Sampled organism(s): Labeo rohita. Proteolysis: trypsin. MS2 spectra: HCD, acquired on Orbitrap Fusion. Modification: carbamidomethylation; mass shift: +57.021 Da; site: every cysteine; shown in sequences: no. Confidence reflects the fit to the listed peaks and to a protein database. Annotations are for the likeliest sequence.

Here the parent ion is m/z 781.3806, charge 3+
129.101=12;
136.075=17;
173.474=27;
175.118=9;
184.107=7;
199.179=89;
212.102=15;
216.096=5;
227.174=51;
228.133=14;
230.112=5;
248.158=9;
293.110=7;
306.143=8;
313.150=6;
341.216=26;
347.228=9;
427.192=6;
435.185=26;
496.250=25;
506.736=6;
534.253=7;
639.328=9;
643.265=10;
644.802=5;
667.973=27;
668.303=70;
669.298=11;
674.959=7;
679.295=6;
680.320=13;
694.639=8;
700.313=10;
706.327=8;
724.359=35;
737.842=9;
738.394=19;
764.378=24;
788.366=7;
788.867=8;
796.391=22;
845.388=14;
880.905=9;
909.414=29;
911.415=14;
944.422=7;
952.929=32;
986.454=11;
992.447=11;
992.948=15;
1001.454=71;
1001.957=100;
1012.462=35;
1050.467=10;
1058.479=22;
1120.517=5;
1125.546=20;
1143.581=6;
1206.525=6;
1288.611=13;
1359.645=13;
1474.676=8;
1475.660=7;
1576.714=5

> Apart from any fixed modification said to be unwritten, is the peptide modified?
No reportable modification.

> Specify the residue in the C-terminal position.
The residue is arginine (R).

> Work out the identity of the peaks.
y1 175.118, y4 496.250, y5(2+) 306.143, y6 668.303, y7 796.391, y8 911.415, y9 1012.462, y9(2+) 506.736, y10 1125.546, y11 1288.611, y11(2+) 644.802, y12 1359.645, y12(2+) 680.320, y13 1474.676, y13(2+) 737.842, y14(2+) 788.366, y15(2+) 845.388, y16(2+) 880.905, y17(2+) 909.414, y18(2+) 952.929, y19(2+) 1001.454, y19(3+) 667.973, y20(2+) 1058.479, b2 227.174, b3 341.216, y18-NH3(2+) 944.422, y19-H2O(2+) 992.447, y19-NH3(2+) 992.948, a2 199.179, int NP-CO 184.107, int NP 212.102, int NT 216.096, int IN 228.133, int PSGA 313.150, int PSGAN 427.192, imm. Y 136.075, y14(2+)+i 788.867, y19(2+)+i 1001.957

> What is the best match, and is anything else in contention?
1. IINPSGANTDAYITDKGDGTYR [0.99]